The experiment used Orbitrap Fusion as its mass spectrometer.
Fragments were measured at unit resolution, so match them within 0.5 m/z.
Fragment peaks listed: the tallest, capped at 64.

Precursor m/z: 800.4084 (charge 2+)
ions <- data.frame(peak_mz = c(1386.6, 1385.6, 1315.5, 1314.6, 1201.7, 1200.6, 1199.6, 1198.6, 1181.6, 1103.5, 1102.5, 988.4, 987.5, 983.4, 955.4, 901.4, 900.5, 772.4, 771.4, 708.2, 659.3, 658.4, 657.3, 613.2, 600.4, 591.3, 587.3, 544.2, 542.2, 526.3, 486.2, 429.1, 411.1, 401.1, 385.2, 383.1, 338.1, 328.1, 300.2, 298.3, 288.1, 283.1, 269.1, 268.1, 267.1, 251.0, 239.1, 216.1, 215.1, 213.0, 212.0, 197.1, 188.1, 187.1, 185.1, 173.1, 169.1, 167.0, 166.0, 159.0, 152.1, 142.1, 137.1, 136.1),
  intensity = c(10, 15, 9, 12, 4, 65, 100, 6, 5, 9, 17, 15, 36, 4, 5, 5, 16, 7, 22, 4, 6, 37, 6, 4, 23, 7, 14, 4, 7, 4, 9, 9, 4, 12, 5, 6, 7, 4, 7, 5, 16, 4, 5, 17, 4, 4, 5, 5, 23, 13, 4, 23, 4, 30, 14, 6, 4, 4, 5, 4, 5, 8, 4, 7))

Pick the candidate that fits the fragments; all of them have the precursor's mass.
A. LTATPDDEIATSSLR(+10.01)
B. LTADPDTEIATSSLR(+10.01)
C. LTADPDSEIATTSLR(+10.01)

C: LTADPDSEIATTSLR(+10.01). The b and y ions that match come to 7 for A, 13 for B and 18 for C.

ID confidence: secure, 99%
Fragment annotation: 185.1 = y1 | 298.3 = y2 | 385.2 = y3 | 486.2 = y4 | 587.3 = y5 | 658.4 = y6 | 771.4 = y7 | 900.5 = y8 | 987.5 = y9 | 1102.5 = y10 | 1199.6 = y11 | 600.4 = y11++ | 1314.6 = y12 | 1385.6 = y13 | 215.1 = b2 | 401.1 = b4 | 613.2 = b6 | 1181.6 = y11-H2O | 591.3 = y11-H2O++ | 197.1 = b2-H2O | 268.1 = b3-H2O | 383.1 = b4-H2O | 187.1 = a2 | 659.3 = y6 isotope | 772.4 = y7 isotope | 901.4 = y8 isotope | 988.4 = y9 isotope | 1103.5 = y10 isotope | 1200.6 = y11 isotope | 1315.5 = y12 isotope | 1386.6 = y13 isotope